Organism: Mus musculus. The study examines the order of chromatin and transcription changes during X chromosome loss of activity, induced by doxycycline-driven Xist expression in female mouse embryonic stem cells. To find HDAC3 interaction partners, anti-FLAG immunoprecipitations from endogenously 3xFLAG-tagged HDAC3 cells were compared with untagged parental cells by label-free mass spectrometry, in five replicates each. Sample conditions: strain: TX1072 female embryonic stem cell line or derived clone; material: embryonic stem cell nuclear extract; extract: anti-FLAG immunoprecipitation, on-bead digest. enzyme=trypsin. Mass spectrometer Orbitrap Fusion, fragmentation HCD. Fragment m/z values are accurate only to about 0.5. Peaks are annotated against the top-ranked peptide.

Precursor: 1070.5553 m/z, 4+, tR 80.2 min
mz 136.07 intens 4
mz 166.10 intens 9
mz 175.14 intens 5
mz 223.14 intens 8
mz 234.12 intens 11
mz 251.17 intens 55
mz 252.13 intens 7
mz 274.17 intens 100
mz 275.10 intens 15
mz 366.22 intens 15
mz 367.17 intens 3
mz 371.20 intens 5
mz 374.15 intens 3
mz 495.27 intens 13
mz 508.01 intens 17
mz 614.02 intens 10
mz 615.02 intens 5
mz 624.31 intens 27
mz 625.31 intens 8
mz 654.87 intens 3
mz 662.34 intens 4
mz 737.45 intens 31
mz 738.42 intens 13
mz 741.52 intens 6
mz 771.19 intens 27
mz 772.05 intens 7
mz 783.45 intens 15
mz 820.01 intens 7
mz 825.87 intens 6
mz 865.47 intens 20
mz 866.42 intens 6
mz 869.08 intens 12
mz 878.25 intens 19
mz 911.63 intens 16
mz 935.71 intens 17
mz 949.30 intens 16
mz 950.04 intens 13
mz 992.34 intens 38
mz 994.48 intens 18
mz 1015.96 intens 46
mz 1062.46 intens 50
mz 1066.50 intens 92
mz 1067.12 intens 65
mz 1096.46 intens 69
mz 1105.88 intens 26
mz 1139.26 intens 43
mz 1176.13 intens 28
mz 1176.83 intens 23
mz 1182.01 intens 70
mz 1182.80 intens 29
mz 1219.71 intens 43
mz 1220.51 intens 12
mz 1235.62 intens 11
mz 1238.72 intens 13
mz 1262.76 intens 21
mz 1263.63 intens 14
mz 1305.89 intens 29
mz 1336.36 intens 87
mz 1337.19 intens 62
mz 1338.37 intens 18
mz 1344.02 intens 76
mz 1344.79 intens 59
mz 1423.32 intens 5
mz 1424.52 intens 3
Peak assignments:
mz,ion
175.14,y1 +R
274.17,y2 +V
508.01,y9²⁺
614.02,y11²⁺ +PD
771.19,y14²⁺ +VSK
878.25,y16²⁺ +VD
935.71,y17²⁺ +D
992.34,y18²⁺ +I
1105.88,y20²⁺ +VQ
825.87,y22³⁺ +QH
911.63,y24³⁺ +QE
1423.32,y25²⁺ +I
949.30,y25³⁺
1015.96,y27³⁺ +AQ
1139.26,y30³⁺ +ELQ
1182.01,y31³⁺ +Q
1219.71,y32³⁺ +I
1344.02,y35³⁺ +DEE
251.17,b2 +LH
366.22,b3 +D
495.27,b4 +E
624.31,b5 +E
865.47,b7 +IQ
994.48,b8 +E
1235.62,b10 +LQ
1336.36,b35³⁺
371.20,y3-H2O
234.12,b2-NH3
223.14,a2
737.45,b6 or y20³⁺
783.45,y7-NH3 or y21³⁺
869.08,y23³⁺ or y16-H2O²⁺
367.17,b3+i
625.31,b5+i
866.42,b7+i
Candidate: LHDEEIQELQAQIQEQHVQIDVDVSKPDLTAALRDVR (prob. 0.99)
PTMs: none; Chemical formula: C183H300N54O64; Precursor error: +0.9 ppm; Observed mass: 4278.192 Da; Order not shown by the fragments: L1-H2, L9-Q10, A11-Q12, Q14-E15, Q16-H17, V18-Q19, V22-D23, V24-K26, P27-D28, L29-D35